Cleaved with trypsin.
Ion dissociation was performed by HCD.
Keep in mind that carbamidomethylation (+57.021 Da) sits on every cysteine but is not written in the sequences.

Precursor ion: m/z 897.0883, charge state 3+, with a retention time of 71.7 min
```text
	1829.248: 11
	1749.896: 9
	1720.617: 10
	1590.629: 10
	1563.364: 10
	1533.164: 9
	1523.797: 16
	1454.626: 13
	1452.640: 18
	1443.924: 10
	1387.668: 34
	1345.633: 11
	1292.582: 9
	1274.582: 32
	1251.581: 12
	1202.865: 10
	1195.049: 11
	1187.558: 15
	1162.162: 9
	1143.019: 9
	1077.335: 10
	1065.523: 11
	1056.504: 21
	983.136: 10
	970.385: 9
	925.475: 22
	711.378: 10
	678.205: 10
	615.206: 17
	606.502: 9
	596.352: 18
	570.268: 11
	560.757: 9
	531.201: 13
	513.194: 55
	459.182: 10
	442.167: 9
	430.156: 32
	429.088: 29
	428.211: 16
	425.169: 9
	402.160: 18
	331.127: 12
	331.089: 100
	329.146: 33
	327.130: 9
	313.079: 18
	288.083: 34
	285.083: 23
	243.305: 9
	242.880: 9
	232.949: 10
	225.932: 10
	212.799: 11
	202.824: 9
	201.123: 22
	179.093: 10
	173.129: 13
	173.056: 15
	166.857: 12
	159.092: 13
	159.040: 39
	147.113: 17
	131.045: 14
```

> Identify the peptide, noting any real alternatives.
#1 [Carbamyl]-DGDVTVTNDGATILSMMDVDHQIAK [99%]

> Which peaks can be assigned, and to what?
131.045 (a(1)); 147.113 (y(1)); 159.040 (b(1)); 173.056 (internal-GD); 201.123 (y(2)-NH3); 313.079 (b(3)-H2O); 331.089 (b(3)); 331.127 (internal-TND); 402.160 (a(4)); 430.156 (b(4)); 513.194 (b(5)-H2O); 531.201 (b(5)); 596.352 (y(5)); 711.378 (y(6)); 925.475 (y(8)); 1056.504 (y(9)); 1187.558 (y(10)); 1274.582 (y(11)); 1387.668 (y(12))

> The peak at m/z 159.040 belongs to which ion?
m/z 159.040 is labelled b(1), which refers to the first residue (D), charge 1+.

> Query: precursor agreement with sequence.
The calculated m/z is 897.0863, so the error is +2.2 ppm.